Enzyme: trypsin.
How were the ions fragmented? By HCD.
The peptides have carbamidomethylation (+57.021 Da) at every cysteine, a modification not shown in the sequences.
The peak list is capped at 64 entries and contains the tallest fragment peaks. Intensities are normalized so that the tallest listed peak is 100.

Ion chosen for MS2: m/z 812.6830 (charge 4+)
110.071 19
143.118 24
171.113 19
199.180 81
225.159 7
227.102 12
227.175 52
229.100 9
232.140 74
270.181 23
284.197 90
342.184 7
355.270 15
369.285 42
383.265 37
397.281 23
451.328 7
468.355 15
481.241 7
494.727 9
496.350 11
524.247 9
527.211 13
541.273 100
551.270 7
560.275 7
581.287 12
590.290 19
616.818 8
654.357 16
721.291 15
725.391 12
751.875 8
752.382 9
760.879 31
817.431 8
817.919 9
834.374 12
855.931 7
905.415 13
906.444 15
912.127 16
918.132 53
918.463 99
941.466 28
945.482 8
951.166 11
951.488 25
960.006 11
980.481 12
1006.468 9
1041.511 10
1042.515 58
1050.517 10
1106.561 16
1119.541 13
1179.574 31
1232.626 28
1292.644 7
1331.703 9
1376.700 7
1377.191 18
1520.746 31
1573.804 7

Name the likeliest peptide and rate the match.
- LLGIVPEANDGHLATLLPMLHTESALPPDGR [99%]

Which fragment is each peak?
110.071 → H immonium
143.118 → internal LG-CO
171.113 → internal LG
199.180 → a2
227.102 → internal PE
227.175 → b2
229.100 → internal PM
232.140 → y2
270.181 → internal GIV
284.197 → b3
342.184 → internal LPM
369.285 → a4
383.265 → internal LGIV
397.281 → b4
468.355 → a5
481.241 → internal LHTE
496.350 → b5
524.247 → y5-NH3
527.211 → internal PEAND
541.273 → y5
581.287 → y11-H2O++
590.290 → y11++
654.357 → y6
725.391 → y7
751.875 → y14-H2O++
752.382 → y14-H2O++ iso1
760.879 → y14++
918.132 → y26+++
918.463 → y26+++ iso1
941.466 → y9
951.488 → y18-NH3++
960.006 → y18++
1042.515 → y10
1179.574 → y11
1376.700 → y26++
1377.191 → y26++ iso1
1520.746 → y14